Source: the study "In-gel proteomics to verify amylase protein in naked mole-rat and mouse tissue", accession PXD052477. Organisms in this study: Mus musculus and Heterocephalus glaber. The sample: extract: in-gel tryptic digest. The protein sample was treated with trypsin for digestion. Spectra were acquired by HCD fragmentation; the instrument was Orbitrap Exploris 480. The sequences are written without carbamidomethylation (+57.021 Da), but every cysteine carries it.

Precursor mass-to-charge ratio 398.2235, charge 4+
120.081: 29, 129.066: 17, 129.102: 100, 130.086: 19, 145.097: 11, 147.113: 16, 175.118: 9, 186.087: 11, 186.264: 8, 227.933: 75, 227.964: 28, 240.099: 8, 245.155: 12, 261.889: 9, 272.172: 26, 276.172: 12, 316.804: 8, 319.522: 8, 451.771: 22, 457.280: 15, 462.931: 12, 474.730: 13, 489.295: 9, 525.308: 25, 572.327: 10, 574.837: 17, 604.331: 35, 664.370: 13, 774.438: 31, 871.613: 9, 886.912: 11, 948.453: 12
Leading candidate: GQQQVFKGLN(deam)DKVK [98%]
Chemical formula: C70H116N20O22
Calculated monoisotopic mass: 1588.8573 Da
Precursor mass error: +4.8 ppm
Cleavages seen: 8 of 13
What each peak is: y(1)-H2O (129.102) | y(5) (604.331) | y(7) (774.438) | immonium F (120.081) | y(9) 2+ (525.308) | y(8) 2+ (451.771) | y(1)-NH3 (130.086) | y(10) 2+ (574.837) | y(1) (147.113) | y(4) 2+ (245.155) | b(2) (186.087)